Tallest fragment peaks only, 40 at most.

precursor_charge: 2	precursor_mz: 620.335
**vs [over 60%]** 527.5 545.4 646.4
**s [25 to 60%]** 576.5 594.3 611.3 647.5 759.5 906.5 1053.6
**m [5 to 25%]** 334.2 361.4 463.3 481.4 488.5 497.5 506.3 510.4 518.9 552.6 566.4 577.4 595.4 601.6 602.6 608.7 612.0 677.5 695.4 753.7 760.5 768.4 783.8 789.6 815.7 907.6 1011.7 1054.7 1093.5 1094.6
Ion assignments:
361.4: y3 +DVK
545.4: y5 +PS
646.4: y6 +T
759.5: y7 +L
906.5: y8 +F
1053.6: y9 +F
527.5: y9(2+)
334.2: b3 +SVF
481.4: b4 +F
594.3: b5 +L
695.4: b6 +T
1093.5: b10
463.3: b4-H2O
677.5: b6-H2O
566.4: a5
611.3: p-H2O(2+)
595.4: b5 M+1
647.5: y6 M+1
760.5: y7 M+1
907.6: y8 M+1
1054.7: y9 M+1
1094.6: b10 M+1
First choice: SVFFLTPSDVK
Confidence: near certain
Alternative assignments: none
Theoretical neutral mass: 1238.6547 Da; Share of listed intensity explained: 76%; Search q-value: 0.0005; Precursor neutral mass: 1238.655 Da

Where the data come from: Species in the dataset: Bathymodiolus thermophilus and Bathymodiolus azoricus. Conditions of this sample: material: gill tissue. Proteolysis: trypsin. Low-resolution MS/MS; allow 0.5 m/z on fragment masses.